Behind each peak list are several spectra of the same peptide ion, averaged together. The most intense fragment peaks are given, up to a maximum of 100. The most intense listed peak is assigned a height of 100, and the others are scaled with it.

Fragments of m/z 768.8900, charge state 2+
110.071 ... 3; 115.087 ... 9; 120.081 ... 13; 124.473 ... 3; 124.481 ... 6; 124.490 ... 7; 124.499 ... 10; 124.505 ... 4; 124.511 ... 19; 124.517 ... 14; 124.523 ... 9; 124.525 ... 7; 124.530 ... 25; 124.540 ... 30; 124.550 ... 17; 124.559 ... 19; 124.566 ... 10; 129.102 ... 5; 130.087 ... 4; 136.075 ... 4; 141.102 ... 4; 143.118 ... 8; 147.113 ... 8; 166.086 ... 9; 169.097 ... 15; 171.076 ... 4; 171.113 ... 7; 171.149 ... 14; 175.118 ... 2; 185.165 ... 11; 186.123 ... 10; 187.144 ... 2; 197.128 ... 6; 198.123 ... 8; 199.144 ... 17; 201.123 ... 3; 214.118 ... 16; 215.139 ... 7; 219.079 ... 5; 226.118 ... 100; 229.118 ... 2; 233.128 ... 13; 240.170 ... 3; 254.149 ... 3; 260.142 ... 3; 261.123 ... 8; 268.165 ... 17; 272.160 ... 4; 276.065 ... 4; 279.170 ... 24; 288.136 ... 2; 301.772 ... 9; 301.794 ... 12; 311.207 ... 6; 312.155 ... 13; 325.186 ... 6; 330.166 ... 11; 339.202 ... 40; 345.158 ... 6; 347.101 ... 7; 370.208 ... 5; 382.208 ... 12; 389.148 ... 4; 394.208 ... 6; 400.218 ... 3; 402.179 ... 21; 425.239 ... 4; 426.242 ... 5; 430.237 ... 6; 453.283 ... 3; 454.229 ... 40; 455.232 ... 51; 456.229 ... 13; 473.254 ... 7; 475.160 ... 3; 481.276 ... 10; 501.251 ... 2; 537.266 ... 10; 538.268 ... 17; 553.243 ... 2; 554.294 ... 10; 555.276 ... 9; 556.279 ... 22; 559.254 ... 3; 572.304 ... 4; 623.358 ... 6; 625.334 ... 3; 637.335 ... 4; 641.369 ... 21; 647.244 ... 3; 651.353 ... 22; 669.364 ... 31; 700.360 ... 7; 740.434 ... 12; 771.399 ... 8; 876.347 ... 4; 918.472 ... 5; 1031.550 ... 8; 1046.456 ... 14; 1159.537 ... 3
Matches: {"AVTQTAQAC(cam)DLVIF": 0.90}
Mods: carbamidomethylation on C9
Chemical formula: C67H109N17O22S
Theoretical neutral mass: 1535.7654 Da
Taxon: Escherichia coli
Order not shown by the fragments: A1-V2, T5-A6, C9-D10
Ion assignments:
imm. F	120.081
a2	143.118
y1	166.086
b2	171.113
b3-H2O	254.149
b3	272.160
y2	279.170
b4-H2O	382.208
b4	400.218
b6-H2O	554.294
b6-NH3	555.276
b6	572.304
b7	700.360
b8	771.399
b10	1046.456
b11	1159.537

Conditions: The biological material was derived from Escherichia coli. Fragmentation was done with HCD.